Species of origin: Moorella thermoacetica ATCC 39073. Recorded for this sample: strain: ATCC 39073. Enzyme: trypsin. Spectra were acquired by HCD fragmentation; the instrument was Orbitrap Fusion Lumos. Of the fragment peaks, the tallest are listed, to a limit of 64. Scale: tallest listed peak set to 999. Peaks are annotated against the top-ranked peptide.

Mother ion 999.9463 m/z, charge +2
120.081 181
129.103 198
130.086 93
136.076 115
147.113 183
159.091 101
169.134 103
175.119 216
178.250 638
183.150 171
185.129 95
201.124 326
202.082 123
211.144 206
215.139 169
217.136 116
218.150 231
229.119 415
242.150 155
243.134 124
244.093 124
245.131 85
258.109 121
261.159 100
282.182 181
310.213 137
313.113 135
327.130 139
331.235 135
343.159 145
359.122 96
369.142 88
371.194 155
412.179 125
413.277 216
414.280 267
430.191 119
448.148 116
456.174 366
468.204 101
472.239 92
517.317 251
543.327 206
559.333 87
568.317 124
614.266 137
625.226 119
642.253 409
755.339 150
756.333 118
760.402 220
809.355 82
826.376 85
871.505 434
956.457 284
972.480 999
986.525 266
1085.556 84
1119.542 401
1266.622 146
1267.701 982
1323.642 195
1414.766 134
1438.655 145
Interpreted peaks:
| m/z | ion |
|---|---|
| 147.11 | y1 |
| 218.15 | y2 |
| 331.24 | y3 |
| 517.32 | y4 |
| 760.40 | y6 |
| 972.48 | y8 |
| 1119.54 | y9 |
| 1266.62 | y10 |
| 1323.64 | y11 |
| 1438.66 | y12 |
| 229.12 | b2 |
| 343.16 | b3 |
| 430.19 | b4 |
| 129.10 | y1-H2O |
| 130.09 | y1-NH3 |
| 412.18 | b4-H2O |
| 201.12 | a2 |
| 327.13 | internal-PDN |
| 359.12 | internal-DNE |
| 448.15 | internal-NSMD |
| 456.17 | internal-PDNE |
| 642.25 | internal-PDNEW |
| 755.34 | internal-PDNEWI |
| 120.08 | Imm-F |
| 159.09 | Imm-W |
Top hit: VENSMDGFFPDNEWIAK, very high, 99%
Monoisotopic mass: 1997.8829 Da
Share of listed intensity explained: 45%
Bonds covered: 13 of 16
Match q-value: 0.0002
Protein: Copper amine oxidase-like protein (Moth_2343, Q2RG10)
Protein's organism: Moorella thermoacetica
Order taken from the database: V1-E2, P10-D11, N12-E13